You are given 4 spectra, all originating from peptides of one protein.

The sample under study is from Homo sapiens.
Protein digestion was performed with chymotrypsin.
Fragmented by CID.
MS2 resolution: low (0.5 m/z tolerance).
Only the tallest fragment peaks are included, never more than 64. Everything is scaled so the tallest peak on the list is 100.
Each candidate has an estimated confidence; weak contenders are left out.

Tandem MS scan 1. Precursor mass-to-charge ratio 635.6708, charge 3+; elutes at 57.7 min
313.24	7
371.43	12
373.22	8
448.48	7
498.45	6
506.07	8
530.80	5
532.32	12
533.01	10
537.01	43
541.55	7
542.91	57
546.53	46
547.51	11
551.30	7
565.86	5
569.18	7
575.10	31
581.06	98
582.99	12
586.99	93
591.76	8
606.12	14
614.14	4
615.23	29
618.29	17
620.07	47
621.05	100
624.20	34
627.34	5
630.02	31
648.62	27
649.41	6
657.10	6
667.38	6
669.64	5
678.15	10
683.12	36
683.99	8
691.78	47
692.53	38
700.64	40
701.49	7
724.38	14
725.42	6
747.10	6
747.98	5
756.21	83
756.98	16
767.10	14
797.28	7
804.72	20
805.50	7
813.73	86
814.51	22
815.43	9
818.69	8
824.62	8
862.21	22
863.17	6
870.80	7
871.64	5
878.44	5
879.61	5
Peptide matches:
  TRDRLVPGPVFGSKDNF: very high
Peak labels:
ion	m/z
y6	667.38
y11^2	582.99
y14^2 +RLV	767.10
y15^2 +D	824.62
b3 +TRD	373.22
b6^2 +RLV	371.43
b10^2	546.53
b11^2 +F	620.07
b12^2 +G	648.62
b13^2 +S	691.78
b14^2 +K	756.21
b15^2 +D	813.73
b15^3	542.91
b6-NH3	724.38
b15-H2O^2	804.72
prec-H2O^3	630.02
b6-NH3 13C	725.42

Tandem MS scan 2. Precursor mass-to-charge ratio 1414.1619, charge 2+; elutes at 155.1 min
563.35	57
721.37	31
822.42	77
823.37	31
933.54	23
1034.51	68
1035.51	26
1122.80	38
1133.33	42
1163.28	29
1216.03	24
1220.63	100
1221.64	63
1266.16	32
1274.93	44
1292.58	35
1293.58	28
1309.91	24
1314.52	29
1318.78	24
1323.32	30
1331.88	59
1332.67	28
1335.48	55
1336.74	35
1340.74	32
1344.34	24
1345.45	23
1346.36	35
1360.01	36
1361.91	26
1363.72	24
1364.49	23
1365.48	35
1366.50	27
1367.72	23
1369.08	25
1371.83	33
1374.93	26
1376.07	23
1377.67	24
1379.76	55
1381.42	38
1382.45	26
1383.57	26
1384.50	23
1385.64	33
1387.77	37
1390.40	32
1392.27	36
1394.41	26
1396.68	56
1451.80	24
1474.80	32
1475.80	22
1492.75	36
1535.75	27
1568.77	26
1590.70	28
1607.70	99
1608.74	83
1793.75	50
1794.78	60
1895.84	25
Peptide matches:
  (-17.03)-QLMVEHTPDEESIDWTKIEPSVNF: very high
Peak labels:
ion	m/z
y5	563.35
y8 +KIE	933.54
y10 +WT	1220.63
y13 +SID	1535.75
y19^2	1122.80
b6	721.37
b7 +T	822.42
b11	1292.58
b13 +SI	1492.75
b14 +D	1607.70
b23^2	1331.88
b14-NH3	1590.70
b9 or y9	1034.51
b15 or y15	1793.75
b7 13C	823.37
y10 13C	1221.64
b11 13C	1293.58
b14 13C	1608.74

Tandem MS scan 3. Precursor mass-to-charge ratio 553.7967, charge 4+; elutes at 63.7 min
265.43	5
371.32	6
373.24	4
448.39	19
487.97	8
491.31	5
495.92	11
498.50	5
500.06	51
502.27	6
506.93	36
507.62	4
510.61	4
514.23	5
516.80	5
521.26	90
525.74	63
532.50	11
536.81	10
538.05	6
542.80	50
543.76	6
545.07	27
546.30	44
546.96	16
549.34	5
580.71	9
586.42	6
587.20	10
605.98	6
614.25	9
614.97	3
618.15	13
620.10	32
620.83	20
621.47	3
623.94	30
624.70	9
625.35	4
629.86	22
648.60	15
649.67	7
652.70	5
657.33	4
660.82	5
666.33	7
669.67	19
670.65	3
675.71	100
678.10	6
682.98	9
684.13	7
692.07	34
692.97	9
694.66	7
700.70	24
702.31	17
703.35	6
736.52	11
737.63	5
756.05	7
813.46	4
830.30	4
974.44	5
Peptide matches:
  TRDRLVPGPVFGSKDNFHGL: very high
Peak labels:
ion	m/z
y5	587.20
y6 +D	702.31
y7 +K	830.30
y9 +GS	974.44
y14^2	736.52
b3 +TRD	373.24
b8^2	448.39
b10^2 +PV	546.30
b11^2 +F	620.10
b12^2 +G	648.60
b13^2 +S	692.07
b14^2 +K	756.05
b15^3 +D	542.80
b16^3 +N	580.71
b17^3 +F	629.86
b18^3 +H	675.71
b5-NH3	625.35
b13-H2O^2	682.98
y9^2 or b9-H2O^2	487.97
y17^3 or a5	614.25
y6 13C	703.35

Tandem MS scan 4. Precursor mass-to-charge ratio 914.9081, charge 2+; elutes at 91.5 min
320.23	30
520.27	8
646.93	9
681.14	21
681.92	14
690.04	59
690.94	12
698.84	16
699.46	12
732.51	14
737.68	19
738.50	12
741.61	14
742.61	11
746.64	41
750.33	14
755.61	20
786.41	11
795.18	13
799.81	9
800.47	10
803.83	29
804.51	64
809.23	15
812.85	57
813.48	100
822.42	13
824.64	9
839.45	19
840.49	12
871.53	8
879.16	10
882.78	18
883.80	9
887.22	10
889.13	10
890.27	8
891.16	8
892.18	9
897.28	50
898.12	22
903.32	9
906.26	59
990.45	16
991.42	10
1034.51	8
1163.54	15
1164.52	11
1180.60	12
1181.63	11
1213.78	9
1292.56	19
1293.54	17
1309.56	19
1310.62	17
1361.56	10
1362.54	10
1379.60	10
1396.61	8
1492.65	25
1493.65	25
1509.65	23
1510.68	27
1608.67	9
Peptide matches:
  QLMVEHTPDEESIDW: very high
Peak labels:
ion	m/z
y2 +DW	320.23
y4 +SI	520.27
y8	990.45
b7	839.45
b10 +PDE	1180.60
b11 +E	1309.56
b12 +S	1396.61
b12^2	698.84
b13 +I	1509.65
b14^2 +D	812.85
b7-NH3	822.42
b9-NH3	1034.51
b10-NH3	1163.54
b11-NH3	1292.56
b12-NH3	1379.60
b13-NH3	1492.65
prec-H2O^2	906.26
b7 13C	840.49
y8 13C	991.42
b10-NH3 13C	1164.52
b10 13C	1181.63
b11-NH3 13C	1293.54
b11 13C	1310.62
b13-NH3 13C	1493.65
b13 13C	1510.68

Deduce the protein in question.
Vesicular integral-membrane protein VIP36 (LMAN2, Q12907).

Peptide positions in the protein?
TRDRLVPGPVFGSKDNF (138-154), TRDRLVPGPVFGSKDNFHGL (138-157), QLMVEHTPDEESIDW (275-289), QLMVEHTPDEESIDWTKIEPSVNF (275-298).

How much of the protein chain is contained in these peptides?
Of the 356 residues in the protein, the peptides cover 44, or 12%.